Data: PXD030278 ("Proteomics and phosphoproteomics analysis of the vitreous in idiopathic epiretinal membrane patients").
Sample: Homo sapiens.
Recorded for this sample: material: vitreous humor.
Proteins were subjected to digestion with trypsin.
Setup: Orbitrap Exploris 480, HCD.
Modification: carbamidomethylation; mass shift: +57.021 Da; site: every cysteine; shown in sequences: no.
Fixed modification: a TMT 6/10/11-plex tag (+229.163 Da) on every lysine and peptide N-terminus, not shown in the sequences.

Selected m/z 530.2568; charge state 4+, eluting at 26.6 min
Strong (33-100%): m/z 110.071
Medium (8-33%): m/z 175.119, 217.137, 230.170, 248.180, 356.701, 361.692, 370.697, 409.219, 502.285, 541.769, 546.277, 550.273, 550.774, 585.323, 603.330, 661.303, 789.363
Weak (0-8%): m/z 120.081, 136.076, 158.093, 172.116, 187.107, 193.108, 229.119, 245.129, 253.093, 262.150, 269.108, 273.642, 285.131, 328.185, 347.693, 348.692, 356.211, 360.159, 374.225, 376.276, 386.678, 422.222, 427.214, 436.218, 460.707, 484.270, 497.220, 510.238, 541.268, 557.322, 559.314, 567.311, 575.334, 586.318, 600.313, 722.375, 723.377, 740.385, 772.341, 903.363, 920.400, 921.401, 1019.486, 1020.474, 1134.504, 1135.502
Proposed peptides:
  QQTH[Oxidation]MLDVMQDHFSR	55%
  QQTHM[Oxidation]LDVMQDHFSR	45%
The doubt is over which residue is modified.
Organism: Homo sapiens
Ion assignments (first sequence): [(110.071, "imm(H)"), (120.081, "imm(F)"), (158.093, "y_1-NH3"), (175.119, "y_1"), (217.137, "internal ML-CO"), (229.119, "internal LD"), (230.170, "whole tag"), (245.129, "internal ML"), (253.093, "internal DH"), (262.150, "y_2"), (273.642, "y_4^2"), (285.131, "internal HF"), (328.185, "internal LDV"), (360.159, "internal MLD"), (361.692, "b_4-H2O^2"), (370.697, "b_4^2"), (409.219, "y_3"), (427.214, "b_5-H2O^2"), (436.218, "b_5^2"), (460.707, "y_7^2"), (510.238, "y_8^2"), (541.268, "b_7-H2O^2"), (541.769, "b_7-H2O^2 isotope"), (546.277, "y_4"), (550.273, "b_7^2"), (550.774, "b_7^2 isotope"), (661.303, "y_5"), (722.375, "b_4-H2O"), (740.385, "b_4"), (772.341, "y_6-NH3"), (789.363, "y_6"), (920.400, "y_7"), (1134.504, "y_9")]